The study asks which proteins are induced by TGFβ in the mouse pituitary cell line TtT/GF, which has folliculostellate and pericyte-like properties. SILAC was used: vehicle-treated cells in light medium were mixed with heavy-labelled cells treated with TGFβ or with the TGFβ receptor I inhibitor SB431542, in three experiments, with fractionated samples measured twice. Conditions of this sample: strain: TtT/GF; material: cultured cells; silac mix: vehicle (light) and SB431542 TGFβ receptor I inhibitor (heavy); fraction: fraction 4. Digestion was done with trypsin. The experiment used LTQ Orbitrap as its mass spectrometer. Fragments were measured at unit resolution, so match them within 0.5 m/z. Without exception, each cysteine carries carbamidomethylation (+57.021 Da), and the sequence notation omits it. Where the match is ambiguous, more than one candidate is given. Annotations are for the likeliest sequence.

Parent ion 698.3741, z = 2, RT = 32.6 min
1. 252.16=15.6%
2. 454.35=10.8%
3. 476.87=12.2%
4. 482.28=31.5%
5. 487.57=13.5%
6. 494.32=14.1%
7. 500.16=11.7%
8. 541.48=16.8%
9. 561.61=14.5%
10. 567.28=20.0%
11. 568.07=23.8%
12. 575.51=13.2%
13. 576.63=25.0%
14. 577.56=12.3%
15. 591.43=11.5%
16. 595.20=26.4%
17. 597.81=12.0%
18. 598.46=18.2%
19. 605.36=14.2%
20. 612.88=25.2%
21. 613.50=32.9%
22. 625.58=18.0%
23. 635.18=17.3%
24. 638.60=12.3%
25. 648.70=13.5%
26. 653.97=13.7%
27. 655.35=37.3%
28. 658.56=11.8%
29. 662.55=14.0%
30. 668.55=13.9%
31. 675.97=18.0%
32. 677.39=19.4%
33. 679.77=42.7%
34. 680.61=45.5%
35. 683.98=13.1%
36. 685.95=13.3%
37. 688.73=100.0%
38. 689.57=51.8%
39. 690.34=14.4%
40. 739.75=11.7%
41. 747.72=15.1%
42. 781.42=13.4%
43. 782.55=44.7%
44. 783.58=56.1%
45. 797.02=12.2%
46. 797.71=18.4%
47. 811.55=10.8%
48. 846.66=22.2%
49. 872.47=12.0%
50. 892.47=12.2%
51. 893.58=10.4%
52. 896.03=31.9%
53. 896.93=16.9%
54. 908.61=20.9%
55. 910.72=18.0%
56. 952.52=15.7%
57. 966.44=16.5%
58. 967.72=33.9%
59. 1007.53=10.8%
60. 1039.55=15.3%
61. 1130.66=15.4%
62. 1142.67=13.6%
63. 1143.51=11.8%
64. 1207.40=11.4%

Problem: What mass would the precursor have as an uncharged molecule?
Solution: 1394.734 Da; that is (m/z − 1.00728) times 2.

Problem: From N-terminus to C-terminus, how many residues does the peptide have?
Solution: A total of 13 residues.

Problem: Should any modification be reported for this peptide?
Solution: Yes; a heavy SILAC label on K13.

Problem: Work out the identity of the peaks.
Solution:
454.35 → y4
482.28 → b5-H2O
500.16 → b5
541.48 → y5
598.46 → y11^2+
613.50 → b6
655.35 → y6
783.58 → y7
967.72 → y9
1130.66 → b11

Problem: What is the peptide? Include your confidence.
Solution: {"EAVEAIQNSTSIK[Label:13C(6)]": "firm"}

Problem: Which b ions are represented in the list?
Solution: b5, b6 and b11.

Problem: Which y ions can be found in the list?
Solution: y4, y5, y6, y7, y9 and y11.

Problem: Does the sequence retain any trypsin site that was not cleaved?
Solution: No missed sites.

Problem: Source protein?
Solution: Cullin-4B (Cul4b, A2A432), residues 279 to 291.